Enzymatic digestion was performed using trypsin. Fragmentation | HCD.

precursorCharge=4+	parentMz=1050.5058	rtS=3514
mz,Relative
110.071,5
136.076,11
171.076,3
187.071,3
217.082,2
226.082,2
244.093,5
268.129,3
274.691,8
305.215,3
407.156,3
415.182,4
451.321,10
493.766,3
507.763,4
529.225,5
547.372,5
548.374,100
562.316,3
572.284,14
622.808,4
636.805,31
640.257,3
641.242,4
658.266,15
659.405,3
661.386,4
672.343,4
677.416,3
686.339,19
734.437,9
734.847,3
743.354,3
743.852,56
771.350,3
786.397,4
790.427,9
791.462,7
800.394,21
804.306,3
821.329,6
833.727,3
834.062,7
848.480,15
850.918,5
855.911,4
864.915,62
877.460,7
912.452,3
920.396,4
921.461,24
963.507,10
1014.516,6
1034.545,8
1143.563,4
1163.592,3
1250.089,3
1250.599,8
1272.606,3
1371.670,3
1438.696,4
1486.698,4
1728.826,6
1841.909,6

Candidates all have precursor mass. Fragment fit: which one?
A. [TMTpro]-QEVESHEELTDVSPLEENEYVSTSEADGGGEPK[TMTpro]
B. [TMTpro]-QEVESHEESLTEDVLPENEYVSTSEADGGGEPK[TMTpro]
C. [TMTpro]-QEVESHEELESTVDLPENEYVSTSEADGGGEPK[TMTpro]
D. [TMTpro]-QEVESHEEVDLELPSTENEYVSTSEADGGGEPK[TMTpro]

D - [TMTpro]-QEVESHEEVDLELPSTENEYVSTSEADGGGEPK[TMTpro].

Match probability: 99%
Labelled peaks: 548.374: y2, 864.915: b12^2+, 743.852: b10^2+, 636.805: b8^2+, 921.461: b13^2+, 800.394: b11^2+, 686.339: b9^2+, 848.480: y6, 658.266: internal-PSTENE, 572.284: b7^2+, 136.076: immonium Y, 963.507: y7, 451.321: y1, 734.437: y4, 790.427: b4, 1034.545: y8, 274.691: y2^2+, 1250.599: b19^2+ M+1, 877.460: b5, 791.462: y5, 1841.909: b13, 1014.516: b6, 1728.826: b12, 529.225: internal-PSTEN, 110.071: immonium H, 244.093: internal-EN, 850.918: y14^2+, 1486.698: b10, 415.182: internal-PSTE, 507.763: b6^2+, 1438.696: y12, 661.386: b3, 1143.563: b7, 855.911: b12-H2O^2+, 912.452: b13-H2O^2+, 562.316: b2, 734.847: b10-H2O^2+, 407.156: internal-NEY, 677.416: y3, 1250.089: b19^2+, 1272.606: b8, 659.405: y3-H2O, 1163.592: y9, 1371.670: b9, 187.071: internal-AD, 305.215: intact tag, 226.082: internal-EN-H2O, 217.082: internal-ES